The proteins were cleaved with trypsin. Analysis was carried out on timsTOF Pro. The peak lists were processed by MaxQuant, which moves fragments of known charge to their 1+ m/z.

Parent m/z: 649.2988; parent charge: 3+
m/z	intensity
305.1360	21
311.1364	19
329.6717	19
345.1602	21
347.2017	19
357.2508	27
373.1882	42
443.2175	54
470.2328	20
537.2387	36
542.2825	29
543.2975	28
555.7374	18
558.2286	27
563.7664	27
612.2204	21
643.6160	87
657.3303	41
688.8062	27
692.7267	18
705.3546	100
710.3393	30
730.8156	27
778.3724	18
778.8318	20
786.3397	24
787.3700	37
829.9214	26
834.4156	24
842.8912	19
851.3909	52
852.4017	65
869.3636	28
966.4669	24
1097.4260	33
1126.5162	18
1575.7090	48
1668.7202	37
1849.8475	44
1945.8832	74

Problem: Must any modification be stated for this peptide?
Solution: The answer is yes: carbamidomethylation on C8.

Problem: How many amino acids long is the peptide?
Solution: A total of 15 residues.

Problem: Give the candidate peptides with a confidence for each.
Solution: PFQLGNYC[Carbamidomethyl]NFYVMHR (prob. 99%)

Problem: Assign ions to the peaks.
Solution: {"373.1882": "b3", "443.2175": "y3", "542.2825": "y4", "543.2975": "b5", "643.6160": "precursor-NH3^3", "657.3303": "b6", "705.3546": "y5", "730.8156": "y11^2", "778.8318": "y12-NH3^2", "787.3700": "y12^2", "851.3909": "y13^2", "852.4017": "y6", "966.4669": "y7", "1945.8832": "precursor"}

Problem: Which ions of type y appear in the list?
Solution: y3, y4, y5, y6, y7, y11, y12 and y13.

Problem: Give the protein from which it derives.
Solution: Cell division cycle and apoptosis regulator protein 1 (CCAR1, Q8IX12), residues 410 to 424.

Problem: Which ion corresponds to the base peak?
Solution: It is y5 at m/z 705.3546: the last 5 residues (YVMHR), charge 1+.

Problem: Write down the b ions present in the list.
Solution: b3, b5 and b6.